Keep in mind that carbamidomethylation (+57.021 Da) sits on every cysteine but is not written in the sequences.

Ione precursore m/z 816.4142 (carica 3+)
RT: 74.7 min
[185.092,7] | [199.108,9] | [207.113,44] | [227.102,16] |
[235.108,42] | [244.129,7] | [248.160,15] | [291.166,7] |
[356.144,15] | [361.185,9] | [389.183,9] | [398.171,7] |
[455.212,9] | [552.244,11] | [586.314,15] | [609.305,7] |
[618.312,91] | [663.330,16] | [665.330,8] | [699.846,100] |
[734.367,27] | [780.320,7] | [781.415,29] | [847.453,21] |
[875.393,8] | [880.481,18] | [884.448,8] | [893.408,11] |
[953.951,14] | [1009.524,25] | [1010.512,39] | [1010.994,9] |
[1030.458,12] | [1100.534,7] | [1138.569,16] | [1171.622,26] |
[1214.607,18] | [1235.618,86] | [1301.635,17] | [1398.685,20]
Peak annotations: 248.160: y2, 780.320: y6, 893.408: y7, 1030.458: y8, 953.951: y16++, 244.129: b2, 1100.534: b19++, 875.393: y7-H2O, 227.102: b2-NH3
Best hit: KDALLSALSIQNYHLECNETK
P(correct): 90%
Close rivals: none found
Modifications: only the fixed ones | Calculated monoisotopic mass: 2446.2162 Da | Mass error: +1.9 ppm | Share of listed intensity explained: 11% | Bonds covered: 6 of 20 | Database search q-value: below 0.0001 | Protein match: Spectrin beta chain, non-erythrocytic 1 (Sptbn1, Q62261) | Protein positions: 948-968 | Observed mass: 2446.221 Da | Order not fixed by the main ion series: K1-D2, A3-L5, S6-Y13, E16-E19, T20-K21

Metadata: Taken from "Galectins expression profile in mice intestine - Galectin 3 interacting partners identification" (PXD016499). The sample under study is from Mus musculus. Sample conditions: strain: C57BL/6; material: jejunum enterocytes. The sample was digested using trypsin. Precursors were fragmented using HCD.